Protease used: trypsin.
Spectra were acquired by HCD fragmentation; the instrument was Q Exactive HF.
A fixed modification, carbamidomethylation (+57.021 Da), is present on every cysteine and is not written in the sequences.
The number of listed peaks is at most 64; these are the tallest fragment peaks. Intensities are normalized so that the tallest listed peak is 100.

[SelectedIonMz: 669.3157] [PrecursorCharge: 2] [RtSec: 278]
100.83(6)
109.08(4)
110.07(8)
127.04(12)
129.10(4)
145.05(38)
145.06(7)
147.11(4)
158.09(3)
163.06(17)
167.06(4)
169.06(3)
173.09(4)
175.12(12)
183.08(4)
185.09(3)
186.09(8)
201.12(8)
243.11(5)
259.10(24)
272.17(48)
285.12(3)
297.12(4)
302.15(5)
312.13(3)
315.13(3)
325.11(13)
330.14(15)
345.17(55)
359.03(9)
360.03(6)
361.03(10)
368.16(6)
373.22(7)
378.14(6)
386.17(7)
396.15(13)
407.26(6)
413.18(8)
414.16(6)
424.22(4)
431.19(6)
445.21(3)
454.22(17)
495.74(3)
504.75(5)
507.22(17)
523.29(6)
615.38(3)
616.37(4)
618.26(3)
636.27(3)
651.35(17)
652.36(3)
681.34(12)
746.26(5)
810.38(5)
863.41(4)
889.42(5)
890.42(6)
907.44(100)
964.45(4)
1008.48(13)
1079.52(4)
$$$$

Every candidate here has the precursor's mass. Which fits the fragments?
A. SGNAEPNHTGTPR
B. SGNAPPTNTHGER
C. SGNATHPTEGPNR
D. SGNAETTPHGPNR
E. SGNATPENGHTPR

E

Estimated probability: 0.99
What each peak is: 175.12 y1 | 272.17 y2 | 373.22 y3 | 681.34 y6 | 810.38 y7 | 907.44 y8 | 454.22 y8²⁺ | 1008.48 y9 | 504.75 y9²⁺ | 1079.52 y10 | 145.06 b2 | 259.10 b3 | 330.14 b4 | 431.19 b5 | 158.09 y1-NH3 | 889.42 y8-H2O | 890.42 y8-NH3 | 445.21 y8-H2O²⁺ | 495.74 y9-H2O²⁺ | 312.13 b4-H2O | 413.18 b5-H2O | 414.16 b5-NH3 | 302.15 a4 | 173.09 int AT | 186.09 int NA | 243.11 int GNA | 636.27 int PENGHT | 110.07 imm H